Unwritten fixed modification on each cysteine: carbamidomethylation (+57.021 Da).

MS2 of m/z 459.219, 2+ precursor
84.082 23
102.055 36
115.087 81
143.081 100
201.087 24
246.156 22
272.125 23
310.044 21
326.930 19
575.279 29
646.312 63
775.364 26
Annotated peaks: 246.156 [y2 +AR] | 575.279 [y5 +EAE] | 646.312 [y6 +A] | 775.364 [y7 +E] | 143.081 [b2 +AA] | 272.125 [b3 +E] | 115.087 [a2] | 201.087 [internal AE] | 102.055 [immonium E]
Likeliest peptide: AAEAEAEAR - 0.99
Modifications: none | Calculated mass: 916.4250 Da | Residues whose order the peaks leave open: E5-E7, A8-R9

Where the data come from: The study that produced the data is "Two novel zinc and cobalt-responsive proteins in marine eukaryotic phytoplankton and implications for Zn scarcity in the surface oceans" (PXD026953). For digestion, trypsin was used. Acquisition was done on Q Exactive.